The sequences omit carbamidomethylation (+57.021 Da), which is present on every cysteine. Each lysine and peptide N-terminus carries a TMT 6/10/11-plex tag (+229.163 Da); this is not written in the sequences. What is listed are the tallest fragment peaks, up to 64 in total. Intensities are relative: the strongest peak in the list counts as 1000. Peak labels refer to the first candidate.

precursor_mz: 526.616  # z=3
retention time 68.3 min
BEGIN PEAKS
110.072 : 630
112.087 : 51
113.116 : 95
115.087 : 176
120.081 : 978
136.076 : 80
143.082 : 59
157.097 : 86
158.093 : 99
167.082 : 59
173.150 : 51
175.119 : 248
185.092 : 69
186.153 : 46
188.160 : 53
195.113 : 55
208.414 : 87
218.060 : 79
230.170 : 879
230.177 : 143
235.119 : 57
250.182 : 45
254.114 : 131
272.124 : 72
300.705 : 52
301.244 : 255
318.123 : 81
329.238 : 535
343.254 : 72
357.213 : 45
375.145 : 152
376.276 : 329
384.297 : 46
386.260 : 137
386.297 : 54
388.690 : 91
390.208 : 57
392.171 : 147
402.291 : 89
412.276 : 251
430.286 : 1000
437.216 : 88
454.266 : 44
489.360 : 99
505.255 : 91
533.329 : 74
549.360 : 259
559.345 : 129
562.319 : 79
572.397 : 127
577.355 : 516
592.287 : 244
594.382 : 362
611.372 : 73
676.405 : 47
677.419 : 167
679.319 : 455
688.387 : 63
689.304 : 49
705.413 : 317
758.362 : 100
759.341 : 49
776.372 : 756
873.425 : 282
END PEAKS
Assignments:
112.09 R-NH3 immonium
120.08 F immonium
157.10 int PS-CO
158.09 y1-NH3
167.08 int PS-H2O
175.12 y1
185.09 int PS
195.11 int PP
218.06 int GC
230.17 cleaved tag
254.11 int PSS-H2O
272.12 int PSS
301.24 a1
318.12 y2-NH3
329.24 b1
375.15 y3-NH3
388.69 y7++
392.17 y3
402.29 a2
412.28 b2-H2O
430.29 b2
437.22 y8++
505.26 y4
549.36 a3
559.35 b3-H2O
577.36 b3
592.29 y5
677.42 a4
679.32 y6
688.39 b4-NH3
705.41 b4
758.36 y7-H2O
759.34 y7-NH3
776.37 y7
873.43 y8
Match: VTFQPPSSIGCR
Estimated probability: 99%
PTMs: only the fixed ones | Monoisotopic mass: 1576.8235 Da | Intensity explained: 73% | Source protein: Shootin-1 (SHTN1, A0MZ66) | Residues: 555-566 | Measured neutral mass: 1576.826 Da

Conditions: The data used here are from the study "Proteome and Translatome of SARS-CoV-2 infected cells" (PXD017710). The sample analysed here came from Homo sapiens. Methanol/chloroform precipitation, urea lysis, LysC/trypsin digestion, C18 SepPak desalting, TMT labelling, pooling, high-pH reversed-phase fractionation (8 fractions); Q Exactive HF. Cleaved with trypsin. These are HCD spectra acquired on Q Exactive HF.